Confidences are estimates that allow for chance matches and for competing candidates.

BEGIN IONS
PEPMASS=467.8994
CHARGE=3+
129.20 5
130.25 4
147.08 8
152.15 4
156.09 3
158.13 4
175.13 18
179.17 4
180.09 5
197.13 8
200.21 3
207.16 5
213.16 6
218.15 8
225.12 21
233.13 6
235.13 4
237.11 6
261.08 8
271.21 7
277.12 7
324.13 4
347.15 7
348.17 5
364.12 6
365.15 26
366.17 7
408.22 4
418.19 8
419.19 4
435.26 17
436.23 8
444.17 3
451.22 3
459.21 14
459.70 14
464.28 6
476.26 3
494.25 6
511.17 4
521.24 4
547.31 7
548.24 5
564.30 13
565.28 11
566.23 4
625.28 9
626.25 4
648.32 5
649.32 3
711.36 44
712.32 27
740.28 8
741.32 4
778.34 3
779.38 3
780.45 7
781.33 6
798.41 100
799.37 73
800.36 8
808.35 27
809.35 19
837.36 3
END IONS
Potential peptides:
1. NLHVTPDMEFAK - 90%
Elemental formula: C62H96N16O19S; Error: +0.4 ppm; Matched intensity: 13%; Cleavages seen: 7 of 11; Taxon: Trichodesmium erythraeum; Neutral mass: 1400.676 Da; Order not shown by the fragments: N1-V4, E9-F10
Labelled peaks: 147.08 y1, 218.15 y2, 365.15 y3 or b3, 464.28 b4, 476.26 y4-18, 494.25 y4, 547.31 b5-18, 625.28 y5, 626.25 y5 M+1, 740.28 y6, 741.32 y6 M+1, 837.36 y7

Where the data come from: The sample was taken from Trichodesmium erythraeum IMS101. Recorded for this sample: strain: IMS101. enzyme=trypsin. Measured on Orbitrap Fusion. Fragment tolerance: 0.5 m/z.